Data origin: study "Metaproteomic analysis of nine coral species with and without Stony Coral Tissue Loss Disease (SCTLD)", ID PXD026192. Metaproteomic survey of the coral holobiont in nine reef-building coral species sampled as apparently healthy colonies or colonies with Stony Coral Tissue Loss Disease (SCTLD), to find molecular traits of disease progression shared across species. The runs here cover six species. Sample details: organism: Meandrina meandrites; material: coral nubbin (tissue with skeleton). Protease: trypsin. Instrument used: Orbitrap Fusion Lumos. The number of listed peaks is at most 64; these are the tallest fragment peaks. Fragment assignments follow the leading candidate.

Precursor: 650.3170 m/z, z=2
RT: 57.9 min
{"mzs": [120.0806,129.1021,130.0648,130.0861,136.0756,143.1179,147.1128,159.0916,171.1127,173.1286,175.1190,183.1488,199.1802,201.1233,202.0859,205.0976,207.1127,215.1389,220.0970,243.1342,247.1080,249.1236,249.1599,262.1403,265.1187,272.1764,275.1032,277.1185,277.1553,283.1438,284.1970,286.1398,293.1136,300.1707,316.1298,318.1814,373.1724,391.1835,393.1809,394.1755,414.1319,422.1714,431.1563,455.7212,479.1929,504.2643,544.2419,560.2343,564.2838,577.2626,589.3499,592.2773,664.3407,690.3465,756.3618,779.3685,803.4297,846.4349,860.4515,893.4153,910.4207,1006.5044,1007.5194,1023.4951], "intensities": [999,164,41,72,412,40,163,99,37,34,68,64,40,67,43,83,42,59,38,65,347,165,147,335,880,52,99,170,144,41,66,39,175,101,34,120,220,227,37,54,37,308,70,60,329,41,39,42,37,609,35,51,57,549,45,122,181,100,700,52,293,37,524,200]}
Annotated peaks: 147.1128 -> y1 +K, 262.1403 -> y2 +D, 391.1835 -> y3 +E, 577.2626 -> y4 +W, 690.3465 -> y5 +L, 803.4297 -> y6 +L, 860.4515 -> y7 +G, 1007.5194 -> y8 +F, 504.2643 -> y8 2+, 293.1136 -> b2 +EY, 129.1021 -> y1-H2O, 130.0861 -> y1-NH3, 373.1724 -> y3-H2O, 560.2343 -> y4-NH3, 275.1032 -> b2-H2O, 422.1714 -> b3-H2O, 479.1929 -> b4-H2O, 592.2773 -> b5-H2O, 265.1187 -> a2, 143.1179 -> int(GL-CO), 171.1127 -> int(GL), 205.0976 -> int(FG), 272.1764 -> int(LW-CO), 284.1970 -> int(GLL), 300.1707 -> int(LW), 316.1298 -> int(WE), 318.1814 -> int(FGL), 431.1563 -> int(WED), 544.2419 -> int(LWED), 120.0806 -> imm F, 136.0756 -> imm Y, 159.0916 -> imm W
Sequence: EYFGLLWEDK, probability 99%
Modified residues: none
Calculated monoisotopic mass: 1298.6183 Da
Precursor mass error: +0.9 ppm
Bond coverage: 8 of 9
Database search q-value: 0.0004
Residues whose order the peaks leave open: E1-Y2